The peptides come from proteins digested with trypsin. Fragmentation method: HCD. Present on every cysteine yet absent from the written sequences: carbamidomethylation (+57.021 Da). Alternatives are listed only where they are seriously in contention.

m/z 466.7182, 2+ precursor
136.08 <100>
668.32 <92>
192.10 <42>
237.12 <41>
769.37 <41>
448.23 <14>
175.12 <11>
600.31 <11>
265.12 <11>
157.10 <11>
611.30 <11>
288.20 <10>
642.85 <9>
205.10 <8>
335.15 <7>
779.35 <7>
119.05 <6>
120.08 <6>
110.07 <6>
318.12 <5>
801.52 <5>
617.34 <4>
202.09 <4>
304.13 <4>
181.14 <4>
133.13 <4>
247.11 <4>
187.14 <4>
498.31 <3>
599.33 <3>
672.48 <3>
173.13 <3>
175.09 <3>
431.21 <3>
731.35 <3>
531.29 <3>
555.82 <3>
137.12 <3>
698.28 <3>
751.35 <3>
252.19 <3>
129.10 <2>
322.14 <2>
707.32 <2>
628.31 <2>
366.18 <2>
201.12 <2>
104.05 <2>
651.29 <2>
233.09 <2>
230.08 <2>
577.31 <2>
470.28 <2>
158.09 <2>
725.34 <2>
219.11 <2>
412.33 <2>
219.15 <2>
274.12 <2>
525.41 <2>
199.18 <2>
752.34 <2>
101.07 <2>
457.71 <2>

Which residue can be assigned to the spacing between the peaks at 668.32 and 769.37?
A gap of 101.05 fits threonine (T), residue mass 101.05.

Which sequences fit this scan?
YTGYLCR, high, 99%

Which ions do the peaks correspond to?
{"imm(Y)": 136.08, "y5": 668.32, "a2": 237.12, "y6": 769.37, "y3": 448.23, "y1": 175.12, "b2": 265.12, "y4": 611.30, "y2": 335.15, "y2-NH3": 318.12, "b3-H2O": 304.13, "b2-H2O": 247.11, "y3-NH3": 431.21, "y6-H2O": 751.35, "b3": 322.14, "y5-NH3": 651.29, "y1-NH3": 158.09, "internal LC": 274.12, "y6-NH3": 752.34, "p-H2O++": 457.71}

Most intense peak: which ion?
The ion observed at m/z 136.08 is imm(Y). It represents the immonium ion of tyrosine.